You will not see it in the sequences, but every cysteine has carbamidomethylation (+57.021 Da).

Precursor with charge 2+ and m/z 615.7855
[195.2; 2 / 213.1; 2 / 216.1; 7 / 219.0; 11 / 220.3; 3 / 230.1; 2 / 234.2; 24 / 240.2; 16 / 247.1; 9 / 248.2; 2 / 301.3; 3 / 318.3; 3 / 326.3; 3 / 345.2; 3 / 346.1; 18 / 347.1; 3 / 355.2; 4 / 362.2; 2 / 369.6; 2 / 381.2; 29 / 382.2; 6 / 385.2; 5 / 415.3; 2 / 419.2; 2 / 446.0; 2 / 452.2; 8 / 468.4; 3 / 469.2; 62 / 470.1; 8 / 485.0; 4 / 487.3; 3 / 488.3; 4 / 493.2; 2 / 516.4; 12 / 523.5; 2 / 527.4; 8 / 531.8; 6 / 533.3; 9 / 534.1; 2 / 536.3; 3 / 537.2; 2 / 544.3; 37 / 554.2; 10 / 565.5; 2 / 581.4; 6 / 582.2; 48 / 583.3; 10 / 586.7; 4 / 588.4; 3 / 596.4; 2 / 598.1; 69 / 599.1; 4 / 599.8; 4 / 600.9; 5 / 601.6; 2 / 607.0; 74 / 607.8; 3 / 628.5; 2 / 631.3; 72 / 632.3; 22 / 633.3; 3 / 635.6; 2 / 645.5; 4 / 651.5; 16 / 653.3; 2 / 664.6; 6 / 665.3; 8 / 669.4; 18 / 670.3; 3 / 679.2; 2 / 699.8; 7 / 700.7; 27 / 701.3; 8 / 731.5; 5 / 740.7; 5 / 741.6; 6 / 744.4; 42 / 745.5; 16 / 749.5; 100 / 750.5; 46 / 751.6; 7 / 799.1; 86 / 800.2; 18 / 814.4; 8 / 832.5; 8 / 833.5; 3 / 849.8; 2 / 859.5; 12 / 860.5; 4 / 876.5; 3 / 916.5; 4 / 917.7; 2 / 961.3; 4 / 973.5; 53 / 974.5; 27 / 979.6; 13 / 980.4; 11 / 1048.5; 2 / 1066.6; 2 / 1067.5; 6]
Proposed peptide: EQGGDLSYFSK
Match confidence: very strong
Elemental formula: C54H79N13O20
Matched intensity: 46%
Observed mass: 1229.556 Da
Order not shown by the fragments: E1-Q2, S10-K11
Annotation:
y2: 234.2
y3: 381.2
y4: 544.3
y5: 631.3
y6: 744.4
y7: 859.5
y8: 916.5
y9: 973.5
y4-NH3: 527.4
b2-H2O: 240.2
b4-NH3: 355.2
b5-H2O: 469.2
b6-H2O: 582.2
b7-H2O: 669.4
b10-NH3: 1067.5
parent-H2O^2: 607.0
y3 isotope: 382.2
y5 isotope: 632.3
y6 isotope: 745.5
y7 isotope: 860.5
y8 isotope: 917.7
y9 isotope: 974.5

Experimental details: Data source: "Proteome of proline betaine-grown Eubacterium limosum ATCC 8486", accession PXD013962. Taxon: Eubacterium limosum. Protease: trypsin. The data come from Orbitrap Fusion. Fragments were measured at unit resolution, so match them within 0.5 m/z.